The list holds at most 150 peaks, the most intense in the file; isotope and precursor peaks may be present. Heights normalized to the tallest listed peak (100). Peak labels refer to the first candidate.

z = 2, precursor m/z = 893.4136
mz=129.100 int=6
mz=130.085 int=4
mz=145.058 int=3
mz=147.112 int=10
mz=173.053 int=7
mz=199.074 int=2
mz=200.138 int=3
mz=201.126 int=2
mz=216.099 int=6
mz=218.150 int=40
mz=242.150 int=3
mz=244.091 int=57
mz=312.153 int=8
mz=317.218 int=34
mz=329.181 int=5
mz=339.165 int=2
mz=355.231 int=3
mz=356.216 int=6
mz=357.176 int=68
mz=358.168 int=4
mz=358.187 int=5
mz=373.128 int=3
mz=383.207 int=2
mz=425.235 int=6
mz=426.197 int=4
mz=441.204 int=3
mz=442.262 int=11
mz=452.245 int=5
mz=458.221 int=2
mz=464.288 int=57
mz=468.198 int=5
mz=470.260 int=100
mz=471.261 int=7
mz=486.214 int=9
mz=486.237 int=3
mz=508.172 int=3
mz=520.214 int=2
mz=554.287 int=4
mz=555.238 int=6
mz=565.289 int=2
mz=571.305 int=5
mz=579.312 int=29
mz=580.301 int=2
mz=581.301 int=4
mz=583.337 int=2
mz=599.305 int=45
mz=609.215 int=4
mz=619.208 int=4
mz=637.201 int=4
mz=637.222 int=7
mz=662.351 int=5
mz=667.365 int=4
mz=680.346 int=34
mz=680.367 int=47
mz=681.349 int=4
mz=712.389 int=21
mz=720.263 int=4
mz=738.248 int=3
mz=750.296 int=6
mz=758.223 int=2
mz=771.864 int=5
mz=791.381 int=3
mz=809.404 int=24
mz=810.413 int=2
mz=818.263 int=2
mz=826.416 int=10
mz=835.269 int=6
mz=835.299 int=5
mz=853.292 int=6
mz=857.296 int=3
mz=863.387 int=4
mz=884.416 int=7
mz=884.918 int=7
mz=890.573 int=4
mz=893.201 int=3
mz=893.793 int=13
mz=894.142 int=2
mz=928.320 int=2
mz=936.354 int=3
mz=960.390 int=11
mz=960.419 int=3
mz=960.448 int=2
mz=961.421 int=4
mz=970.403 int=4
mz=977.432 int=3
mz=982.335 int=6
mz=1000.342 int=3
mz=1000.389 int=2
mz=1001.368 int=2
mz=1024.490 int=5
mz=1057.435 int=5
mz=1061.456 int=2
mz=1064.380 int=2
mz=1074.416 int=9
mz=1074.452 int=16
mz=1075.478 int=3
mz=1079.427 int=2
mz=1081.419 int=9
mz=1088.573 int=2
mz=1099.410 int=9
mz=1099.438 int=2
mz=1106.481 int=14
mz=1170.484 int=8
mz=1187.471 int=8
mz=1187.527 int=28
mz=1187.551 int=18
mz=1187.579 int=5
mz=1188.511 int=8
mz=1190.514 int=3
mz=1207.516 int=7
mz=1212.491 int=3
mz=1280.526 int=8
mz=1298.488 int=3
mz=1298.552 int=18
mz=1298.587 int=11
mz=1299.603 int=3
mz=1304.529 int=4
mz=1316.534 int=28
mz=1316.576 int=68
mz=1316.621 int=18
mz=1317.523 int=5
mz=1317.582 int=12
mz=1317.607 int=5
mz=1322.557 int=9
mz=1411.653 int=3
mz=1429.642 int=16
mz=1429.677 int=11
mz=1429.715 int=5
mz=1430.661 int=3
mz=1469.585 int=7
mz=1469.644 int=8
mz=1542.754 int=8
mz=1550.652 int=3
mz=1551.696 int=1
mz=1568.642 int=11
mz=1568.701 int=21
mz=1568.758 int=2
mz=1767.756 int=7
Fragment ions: 147.112 (y1); 218.150 (y2); 317.218 (y3); 464.288 (y4); 579.312 (y5); 680.367 (y6); 809.404 (y7); 960.390 (y8); 1074.452 (y9); 1187.527 (y10); 1316.576 (y11); 1429.642 (y12); 1542.754 (y13); 771.864 (y13^2+); 173.053 (b2); 244.091 (b3); 357.176 (b4); 470.260 (b5); 599.305 (b6); 712.389 (b7); 826.416 (b8); 977.432 (b9); 1106.481 (b10); 1207.516 (b11); 1322.557 (b12); 1469.585 (b13); 1568.701 (b14); 130.085 (y1-17); 200.138 (y2-18); 201.126 (y2-17); 662.351 (y6-18); 791.381 (y7-18); 1057.435 (y9-17); 1170.484 (y10-17); 1298.552 (y11-18); 1411.653 (y12-18); 339.165 (b4-18); 452.245 (b5-18); 581.301 (b6-18); 1304.529 (b12-18); 1550.652 (b14-18); 216.099 (a3); 329.181 (a4); 571.305 (a6); 884.416 (parent-18^2+); 242.150 (GAL internal); 356.216 (LIE internal); 508.172 (ELNC[Trioxidation] internal); 471.261 (b5 M+1); 810.413 (y7 M+1); 884.918 (parent-18^2+ M+1); 1317.582 (y11 M+1)
Assignment: DGALIELNC[Trioxidation]ETDFVAK (good, 90%)
Mass error: -0.7 ppm
Precursor neutral mass: 1784.813 Da
Order taken from the database: D1-G2

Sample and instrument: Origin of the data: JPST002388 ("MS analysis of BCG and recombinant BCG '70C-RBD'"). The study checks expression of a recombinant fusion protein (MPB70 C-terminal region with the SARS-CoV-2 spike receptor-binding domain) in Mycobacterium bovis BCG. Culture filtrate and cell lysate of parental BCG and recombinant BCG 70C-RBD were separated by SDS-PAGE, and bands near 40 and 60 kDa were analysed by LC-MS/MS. Cleaved with trypsin. MS/MS acquired on TripleTOF 5600.